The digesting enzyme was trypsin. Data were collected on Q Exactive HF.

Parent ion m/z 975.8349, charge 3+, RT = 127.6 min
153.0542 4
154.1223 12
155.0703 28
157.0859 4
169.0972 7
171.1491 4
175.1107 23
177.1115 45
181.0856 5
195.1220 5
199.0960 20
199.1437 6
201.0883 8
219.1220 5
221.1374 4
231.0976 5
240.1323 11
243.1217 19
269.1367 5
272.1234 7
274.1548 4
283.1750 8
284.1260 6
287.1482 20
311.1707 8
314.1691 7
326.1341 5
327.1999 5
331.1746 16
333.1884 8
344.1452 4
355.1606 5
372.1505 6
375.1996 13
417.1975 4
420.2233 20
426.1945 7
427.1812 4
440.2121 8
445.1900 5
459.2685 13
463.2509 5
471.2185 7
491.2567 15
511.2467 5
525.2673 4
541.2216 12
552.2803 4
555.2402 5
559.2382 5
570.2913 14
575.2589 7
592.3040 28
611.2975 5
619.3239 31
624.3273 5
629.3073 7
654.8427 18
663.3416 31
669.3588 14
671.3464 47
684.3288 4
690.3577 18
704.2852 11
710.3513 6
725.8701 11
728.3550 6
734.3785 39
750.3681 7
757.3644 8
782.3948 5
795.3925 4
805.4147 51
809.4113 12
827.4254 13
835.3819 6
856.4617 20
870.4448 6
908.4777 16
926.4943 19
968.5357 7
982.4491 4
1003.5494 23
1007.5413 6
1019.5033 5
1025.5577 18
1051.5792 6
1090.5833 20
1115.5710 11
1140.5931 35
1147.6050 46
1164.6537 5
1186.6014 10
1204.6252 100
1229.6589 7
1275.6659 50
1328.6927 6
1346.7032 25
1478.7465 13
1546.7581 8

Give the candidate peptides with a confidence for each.
VVAGQDVGTVVDPAAAEAAGGSK[+70.0419]AAATASSAR (confidence 0.90)

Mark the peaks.
y13 (1204.63), y9 (805.41), y14 (1275.67), y12 (1147.61), y8 (734.38), b12 (1140.59), y7 (663.34), y6 (592.30), y15 (1346.70), y10 (1003.55), y11 (1090.58), y4 (420.22), b10 (926.49), b11 (1025.56), b10-H2O (908.48), y5 (491.26), b7 (669.36), b6 (570.29), b9 (827.43), y18²⁺ (809.41), internal-PAA (240.13), internal-AE (201.09), internal-PAAA (311.17), y3 (333.19), internal-PAAAE (440.21), internal-DVG (272.12), internal-VVD (314.17), internal-PA (169.10), y15-H2O (1328.69), b2 (199.14), internal-DPA (284.13), b11-H2O (1007.54), internal-AGQD (372.15), internal-DPAA (355.16), internal-PAAAEA (511.25), b4 (327.20), b6-H2O (552.28), a2 (171.15)

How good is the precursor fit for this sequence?
We calculate m/z 975.8353, so the error is -0.4 ppm.

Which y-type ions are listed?
y3, y4, y5, y6, y7, y8, y9, y10, y11, y12, y13, y14, y15 and y18.

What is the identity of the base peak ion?
Peak at m/z 1204.6252, assigned y13: the last 13 residues (GGSKAAATASSAR), charge 1+.

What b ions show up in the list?
b2, b4, b6, b7, b9, b10, b11 and b12.